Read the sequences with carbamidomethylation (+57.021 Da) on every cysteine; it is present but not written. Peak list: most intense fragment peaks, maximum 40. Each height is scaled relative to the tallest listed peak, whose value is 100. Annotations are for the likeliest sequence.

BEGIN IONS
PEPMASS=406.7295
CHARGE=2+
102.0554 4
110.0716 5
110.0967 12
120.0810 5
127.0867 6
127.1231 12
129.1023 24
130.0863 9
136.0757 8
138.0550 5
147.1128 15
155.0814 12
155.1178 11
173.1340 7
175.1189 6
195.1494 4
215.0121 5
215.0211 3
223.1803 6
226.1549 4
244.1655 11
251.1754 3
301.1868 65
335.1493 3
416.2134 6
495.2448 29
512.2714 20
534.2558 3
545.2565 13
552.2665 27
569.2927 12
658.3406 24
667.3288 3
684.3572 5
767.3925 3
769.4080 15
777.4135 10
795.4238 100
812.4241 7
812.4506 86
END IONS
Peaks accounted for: p at 812.4506, y3 at 301.1868, b4-17 at 495.2448, b5-17 at 552.2665, y6 at 658.3406, y1-18 at 129.1023, b4 at 512.2714, y1 at 147.1128, y5 at 545.2565, GP internal at 155.0814, b5 at 569.2927, a1 at 127.1231, y2 at 244.1655, b1 at 155.1178, y1-17 at 130.0863, y4 at 416.2134, GP-28 internal at 127.0867, imm(E) at 102.0554, y2-18 at 226.1549, b2-17 at 251.1754
Peptide: (+26.02)-KLEDGPK - 90%
PTMs: an acetaldehyde adduct on the N-terminus
Theoretical neutral mass: 811.4440 Da
Error: +0.6 ppm
Share of listed intensity explained: 65%
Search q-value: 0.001
Residues whose order the peaks leave open: none

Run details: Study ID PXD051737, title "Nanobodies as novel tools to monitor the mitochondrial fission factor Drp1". This one is from Homo sapiens. Sample details: strain: U2OS; material: cell lysate pull-down (bound fraction); extract: nanotrap immunoprecipitation. Peptides were generated by digestion with trypsin. Instrument of acquisition: Q Exactive HF. The software merged each recognised isotope cluster into one peak at charge 1.